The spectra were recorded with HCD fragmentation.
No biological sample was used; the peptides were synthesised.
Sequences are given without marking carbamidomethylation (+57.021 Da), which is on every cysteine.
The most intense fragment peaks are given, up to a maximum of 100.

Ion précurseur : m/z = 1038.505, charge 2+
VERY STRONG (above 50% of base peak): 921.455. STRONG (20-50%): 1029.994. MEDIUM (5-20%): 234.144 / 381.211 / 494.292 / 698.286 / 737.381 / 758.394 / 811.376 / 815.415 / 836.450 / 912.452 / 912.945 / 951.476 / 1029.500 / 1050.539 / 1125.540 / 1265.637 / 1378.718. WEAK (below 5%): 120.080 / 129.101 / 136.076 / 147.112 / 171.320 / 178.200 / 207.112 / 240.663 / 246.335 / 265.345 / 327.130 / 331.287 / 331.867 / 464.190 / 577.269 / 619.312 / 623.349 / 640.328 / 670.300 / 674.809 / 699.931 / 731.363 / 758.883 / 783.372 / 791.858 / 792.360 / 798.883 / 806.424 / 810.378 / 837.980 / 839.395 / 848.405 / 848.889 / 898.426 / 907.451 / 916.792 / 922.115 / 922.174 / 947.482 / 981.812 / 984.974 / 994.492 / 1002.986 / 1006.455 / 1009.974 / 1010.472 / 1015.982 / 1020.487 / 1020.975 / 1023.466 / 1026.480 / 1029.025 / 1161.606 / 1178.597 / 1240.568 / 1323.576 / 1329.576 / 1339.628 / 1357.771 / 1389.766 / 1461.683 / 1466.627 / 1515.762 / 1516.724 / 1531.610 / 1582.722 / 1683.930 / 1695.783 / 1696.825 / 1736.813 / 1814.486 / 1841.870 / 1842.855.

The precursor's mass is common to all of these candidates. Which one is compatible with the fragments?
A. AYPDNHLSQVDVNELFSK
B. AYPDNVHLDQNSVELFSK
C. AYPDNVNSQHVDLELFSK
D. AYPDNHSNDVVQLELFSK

A, i.e. AYPDNHLSQVDVNELFSK. b and y ions with a match: 29 for A, 18 for B, 16 for C and 18 for D.

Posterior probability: 99%
Peak labels: 120.08 -> F immonium, 129.10 -> y1-H2O, 136.08 -> Y immonium, 147.11 -> y1, 207.11 -> a2, 234.14 -> y2, 327.13 -> int PDN, 381.21 -> y3, 464.19 -> int PDNH, 494.29 -> y4, 577.27 -> int PDNHL, 623.35 -> y5, 698.29 -> b6, 737.38 -> y6, 758.39 -> y13^2, 783.37 -> a7, 791.86 -> b14^2, 792.36 -> b14^2+i, 806.42 -> y14-H2O^2, 811.38 -> b7, 815.42 -> y14^2, 836.45 -> y7, 839.40 -> b15-H2O^2, 848.41 -> b15^2, 912.45 -> y16-H2O^2, 912.95 -> b16-H2O^2, 921.46 -> y16^2, 951.48 -> y8, 1002.99 -> y17^2, 1026.48 -> b9, 1029.50 -> parent-H2O^2, 1029.99 -> parent-NH3^2, 1050.54 -> y9, 1125.54 -> b10, 1178.60 -> y10, 1240.57 -> b11, 1265.64 -> y11, 1339.63 -> b12, 1378.72 -> y12, 1515.76 -> y13, 1582.72 -> b14, 1695.78 -> b15, 1841.87 -> y16, 1842.86 -> b16